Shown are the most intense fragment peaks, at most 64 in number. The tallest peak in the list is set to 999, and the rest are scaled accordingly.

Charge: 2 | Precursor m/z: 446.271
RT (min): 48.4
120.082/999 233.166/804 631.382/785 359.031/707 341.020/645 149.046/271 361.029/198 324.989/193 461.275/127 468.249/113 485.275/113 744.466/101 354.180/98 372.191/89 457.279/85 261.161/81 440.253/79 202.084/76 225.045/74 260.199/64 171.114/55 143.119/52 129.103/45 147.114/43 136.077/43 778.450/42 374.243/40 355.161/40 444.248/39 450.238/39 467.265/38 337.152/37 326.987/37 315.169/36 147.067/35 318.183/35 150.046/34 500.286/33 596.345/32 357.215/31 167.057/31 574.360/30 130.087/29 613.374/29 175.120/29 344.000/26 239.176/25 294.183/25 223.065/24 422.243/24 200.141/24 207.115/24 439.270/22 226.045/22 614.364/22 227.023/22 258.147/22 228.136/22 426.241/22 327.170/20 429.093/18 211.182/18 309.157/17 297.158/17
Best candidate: FLGLSNIK - secure, 99%
Modified residues: none; Chemical formula: C42H70N10O11; Theoretical neutral mass: 890.5226 Da; Explained intensity: 53%; Source protein: Mucin-1 (MUC1, P15941); Species: Homo sapiens; Stretches of unproven order: none
Fragment assignments:
- immonium F, 120.08
- y1-H2O, 129.10
- y1-NH3, 130.09
- internal-LG-CO, 143.12
- y1, 147.11
- internal-LG, 171.11
- internal-NI-CO, 200.14
- internal-SN, 202.08
- internal-NI, 228.14
- a2, 233.17
- internal-GLS, 258.15
- y2, 260.20
- b2, 261.16
- internal-LSN-H2O, 297.16
- internal-LSN, 315.17
- b3, 318.18
- y3-NH3, 357.22
- internal-GLSN, 372.19
- y3, 374.24
- y4-NH3, 444.25
- y4, 461.28
- b5-H2O, 500.29
- y5, 574.36
- y6-H2O, 613.37
- y6, 631.38
- y7, 744.47

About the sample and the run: Species sampled: Homo sapiens. Fragmentation was done with HCD.